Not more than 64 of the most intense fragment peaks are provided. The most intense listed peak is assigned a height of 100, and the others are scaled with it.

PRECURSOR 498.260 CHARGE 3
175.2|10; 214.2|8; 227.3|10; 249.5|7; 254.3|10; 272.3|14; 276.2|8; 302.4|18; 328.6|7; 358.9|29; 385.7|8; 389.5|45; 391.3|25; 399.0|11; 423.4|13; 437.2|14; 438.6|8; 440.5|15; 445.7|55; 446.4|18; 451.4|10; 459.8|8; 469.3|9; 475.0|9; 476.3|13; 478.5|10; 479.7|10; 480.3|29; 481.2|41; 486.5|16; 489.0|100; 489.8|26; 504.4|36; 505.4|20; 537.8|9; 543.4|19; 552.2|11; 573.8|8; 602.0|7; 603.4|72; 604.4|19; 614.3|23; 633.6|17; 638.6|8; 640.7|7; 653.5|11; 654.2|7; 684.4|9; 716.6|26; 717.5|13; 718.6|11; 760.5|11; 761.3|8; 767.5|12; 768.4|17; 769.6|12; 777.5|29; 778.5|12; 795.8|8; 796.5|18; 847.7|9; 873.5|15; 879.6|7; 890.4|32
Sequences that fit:
- VNNSQAYIVIDEK (very high, 99%)
Elemental formula: C65H105N17O23; Calculated mass: 1491.7569 Da; Cleavages seen: 8 of 12; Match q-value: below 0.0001; Observed mass: 1491.758 Da
What each peak is: 214.2 is b_2, 276.2 is y_2, 302.4 is y_5^2+, 358.9 is y_6^2+, 389.5 is b_7^2+, 391.3 is y_3, 440.5 is y_7^2+, 445.7 is b_8^2+, 486.5 is b_9-18^2+ or y_4-18, 504.4 is y_4, 543.4 is b_5, 552.2 is b_10^2+, 603.4 is y_5, 604.4 is y_5 isotope, 614.3 is b_6, 640.7 is y_11^2+, 716.6 is y_6, 717.5 is y_6 isotope, 777.5 is b_7, 778.5 is b_7 isotope, 879.6 is y_7, 890.4 is b_8

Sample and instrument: Organisms in this study: Bathymodiolus thermophilus and Bathymodiolus azoricus. Experimental condition: material: gill tissue. The proteins underwent trypsin digestion. Fragments were measured at unit resolution, so match them within 0.5 m/z.